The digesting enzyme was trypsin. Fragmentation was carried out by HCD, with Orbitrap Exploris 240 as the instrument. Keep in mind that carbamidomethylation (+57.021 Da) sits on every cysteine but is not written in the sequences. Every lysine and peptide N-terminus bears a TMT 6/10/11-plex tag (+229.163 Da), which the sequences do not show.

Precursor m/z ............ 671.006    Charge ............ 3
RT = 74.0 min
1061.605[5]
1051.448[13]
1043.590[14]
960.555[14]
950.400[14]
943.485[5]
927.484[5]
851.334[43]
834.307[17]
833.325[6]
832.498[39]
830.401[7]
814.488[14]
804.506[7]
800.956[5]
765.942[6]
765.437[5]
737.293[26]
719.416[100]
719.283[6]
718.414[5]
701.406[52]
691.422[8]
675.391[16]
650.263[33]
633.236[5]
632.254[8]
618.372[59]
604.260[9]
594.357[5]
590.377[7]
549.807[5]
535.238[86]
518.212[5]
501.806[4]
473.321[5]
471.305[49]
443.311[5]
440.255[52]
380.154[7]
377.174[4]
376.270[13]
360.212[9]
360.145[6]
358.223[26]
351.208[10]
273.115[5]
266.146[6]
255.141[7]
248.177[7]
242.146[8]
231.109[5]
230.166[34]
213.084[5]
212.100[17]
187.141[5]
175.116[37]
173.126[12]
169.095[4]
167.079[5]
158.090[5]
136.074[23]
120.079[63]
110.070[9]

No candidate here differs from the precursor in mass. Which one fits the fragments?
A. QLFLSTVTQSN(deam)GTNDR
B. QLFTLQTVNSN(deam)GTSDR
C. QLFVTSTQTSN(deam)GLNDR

(B)

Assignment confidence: confident, 99%
What each peak is: 719.416: b4, 535.238: y5, 120.079: imm. F, 618.372: b3, 701.406: b4-H2O, 471.305: b2, 851.334: y8, 832.498: b5, 175.116: y1, 230.166: intact tag, 650.263: y6, 358.223: b1, 737.293: y7, 834.307: y8-NH3, 1043.590: b7-H2O, 960.555: b6, 814.488: b5-H2O, 950.400: y9, 1051.448: y10, 691.422: a4, 242.146: int. LQ, 632.254: y6-H2O, 804.506: a5, 590.377: a3, 719.283: y7-H2O, 360.145: y3-NH3, 833.325: y8-H2O, 518.212: y5-NH3, 1061.605: b7, 158.090: y1-NH3, 273.115: y2-NH3, 443.311: a2, 633.236: y6-NH3, 377.174: y3